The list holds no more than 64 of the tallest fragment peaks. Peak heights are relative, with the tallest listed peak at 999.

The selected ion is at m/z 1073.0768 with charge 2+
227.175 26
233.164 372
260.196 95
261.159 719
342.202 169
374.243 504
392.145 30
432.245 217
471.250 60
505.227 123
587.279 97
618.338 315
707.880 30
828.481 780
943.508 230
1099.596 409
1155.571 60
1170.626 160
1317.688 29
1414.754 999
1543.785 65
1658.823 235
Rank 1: FILLDEPFAGVDPISVGDIK (confident, 99%)
Molecular formula: C101H157N21O30; Monoisotopic mass: 2144.1405 Da; Explained intensity: 95%; Backbone bonds with an ion: 12 of 19; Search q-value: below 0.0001; Stretches of unproven order: F1-I2, P7-F8, G10-V11, P13-I14, S15-V16, G17-D18, I19-K20
Peak labels:
227.18	internal-IL
233.16	a2
260.20	y2
261.16	b2
342.20	internal-LLD
374.24	b3
432.25	y4
587.28	internal-PFAGVD
618.34	y6
707.88	y14++
828.48	y8
943.51	y9
1099.60	y11
1170.63	y12
1414.75	y14
1543.79	y15
1658.82	y16

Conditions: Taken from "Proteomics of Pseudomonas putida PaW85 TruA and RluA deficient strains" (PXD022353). Sample from Pseudomonas putida KT2440. Experimental condition: strain: PaW85 (KT2440 isogenic); material: whole cells; genotype: rluA deletion; medium: M9 glucose + casamino acids; time: mid-log phase. Digestion was done with trypsin. Measured on LTQ Orbitrap XL.